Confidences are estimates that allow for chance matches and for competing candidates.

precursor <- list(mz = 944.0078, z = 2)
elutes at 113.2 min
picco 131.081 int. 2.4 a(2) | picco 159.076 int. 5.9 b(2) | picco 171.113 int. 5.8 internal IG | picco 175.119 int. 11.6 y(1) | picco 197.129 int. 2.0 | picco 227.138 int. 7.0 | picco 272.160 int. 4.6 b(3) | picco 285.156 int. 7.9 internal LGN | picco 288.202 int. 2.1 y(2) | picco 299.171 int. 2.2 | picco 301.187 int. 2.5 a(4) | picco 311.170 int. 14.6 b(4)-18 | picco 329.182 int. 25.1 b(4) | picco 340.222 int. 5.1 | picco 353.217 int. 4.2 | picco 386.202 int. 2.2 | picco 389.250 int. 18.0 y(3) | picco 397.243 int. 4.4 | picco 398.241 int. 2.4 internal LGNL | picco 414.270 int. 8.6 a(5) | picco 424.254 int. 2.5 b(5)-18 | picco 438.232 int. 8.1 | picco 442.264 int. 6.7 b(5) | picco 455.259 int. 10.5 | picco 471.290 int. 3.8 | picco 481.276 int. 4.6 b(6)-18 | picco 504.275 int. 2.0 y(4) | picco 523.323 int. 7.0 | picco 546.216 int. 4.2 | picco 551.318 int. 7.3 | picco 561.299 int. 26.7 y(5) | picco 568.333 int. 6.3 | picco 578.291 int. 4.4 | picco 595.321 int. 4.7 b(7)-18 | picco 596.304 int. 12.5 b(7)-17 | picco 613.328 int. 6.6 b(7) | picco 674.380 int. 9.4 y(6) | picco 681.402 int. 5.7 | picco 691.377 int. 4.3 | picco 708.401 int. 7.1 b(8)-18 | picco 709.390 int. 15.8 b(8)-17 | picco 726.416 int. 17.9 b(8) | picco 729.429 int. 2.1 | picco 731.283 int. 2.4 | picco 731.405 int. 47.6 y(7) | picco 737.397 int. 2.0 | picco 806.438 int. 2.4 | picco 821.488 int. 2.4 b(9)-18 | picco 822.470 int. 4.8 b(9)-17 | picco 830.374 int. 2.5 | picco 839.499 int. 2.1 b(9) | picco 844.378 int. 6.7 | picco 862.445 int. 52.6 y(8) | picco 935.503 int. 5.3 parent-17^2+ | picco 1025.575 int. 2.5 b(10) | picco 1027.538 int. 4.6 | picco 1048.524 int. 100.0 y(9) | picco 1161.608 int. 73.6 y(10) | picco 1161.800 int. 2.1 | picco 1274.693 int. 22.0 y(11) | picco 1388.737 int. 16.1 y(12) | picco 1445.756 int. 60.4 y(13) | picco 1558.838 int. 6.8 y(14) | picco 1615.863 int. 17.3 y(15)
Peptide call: SAIGLGNLLWMGIGDTIR - 99%
PTMs: none | Molecular formula: C84H139N23O24S | Cleavages seen: 16 of 17 | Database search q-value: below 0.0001 | Order taken from the database: S1-A2

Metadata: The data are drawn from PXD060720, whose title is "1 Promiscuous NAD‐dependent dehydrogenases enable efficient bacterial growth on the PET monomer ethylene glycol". Taxon: Paracoccus denitrificans SD1. Sample conditions: material: cells. The proteins had been digested by trypsin. Instrument = Orbitrap Exploris 480; fragmentation = HCD.